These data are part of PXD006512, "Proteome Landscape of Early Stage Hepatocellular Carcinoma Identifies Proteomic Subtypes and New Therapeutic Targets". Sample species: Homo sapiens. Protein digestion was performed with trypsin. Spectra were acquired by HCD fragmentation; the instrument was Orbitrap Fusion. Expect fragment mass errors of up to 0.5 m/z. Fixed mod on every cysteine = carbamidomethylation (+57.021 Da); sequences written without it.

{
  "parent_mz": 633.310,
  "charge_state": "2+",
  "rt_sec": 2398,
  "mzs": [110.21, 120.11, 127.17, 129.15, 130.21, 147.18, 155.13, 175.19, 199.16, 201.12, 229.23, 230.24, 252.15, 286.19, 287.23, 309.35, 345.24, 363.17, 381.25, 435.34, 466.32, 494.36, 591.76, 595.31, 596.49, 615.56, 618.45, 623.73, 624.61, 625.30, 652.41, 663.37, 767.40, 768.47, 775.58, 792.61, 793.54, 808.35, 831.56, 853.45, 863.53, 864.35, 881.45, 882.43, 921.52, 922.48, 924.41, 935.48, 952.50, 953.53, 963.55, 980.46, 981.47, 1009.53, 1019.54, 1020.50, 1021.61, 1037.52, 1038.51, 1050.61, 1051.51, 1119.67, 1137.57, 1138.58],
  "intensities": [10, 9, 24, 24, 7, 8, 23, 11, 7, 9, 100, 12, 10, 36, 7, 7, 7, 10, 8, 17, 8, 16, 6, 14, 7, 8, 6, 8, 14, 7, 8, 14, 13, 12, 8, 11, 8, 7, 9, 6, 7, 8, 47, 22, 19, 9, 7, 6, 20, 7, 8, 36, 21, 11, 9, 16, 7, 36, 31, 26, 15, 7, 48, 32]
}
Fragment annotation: 229.23 (y(2)+) | 881.45 (b(8)+) | 286.19 (y(3)+) | 1037.52 (b(10)+) | 980.46 (b(9)+) | 882.43 (b(8)+ iso1) | 981.47 (b(9)+ iso1) | 952.50 (a(9)+) | 1020.50 (b(10)-NH3+) | 494.36 (b(4)+) | 595.31 (b(5)+) | 624.61 (precursor-H2O++) | 767.40 (b(7)+) | 1009.53 (a(10)+) | 252.15 (b(2)+) | 363.17 (b(3)-H2O+) | 1019.54 (b(10)-H2O+) | 381.25 (b(3)+) | 864.35 (b(8)-NH3+) | 963.55 (b(9)-NH3+) | 466.32 (a(4)+) | 652.41 (b(6)+) | 1021.61 (b(10)-NH3+ iso1) | 863.53 (b(8)-H2O+) | 853.45 (a(8)+)
Ranking:
  HNELTGDNVGPL 99%
Calculated monoisotopic mass: 1264.6048 Da | Matched intensity: 49% | Cleavages seen: 9 of 11 | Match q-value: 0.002 | Measured neutral mass: 1264.605 Da | Specificity: one end was not made by the enzyme | Order not shown by the fragments: H1-N2, P11-L12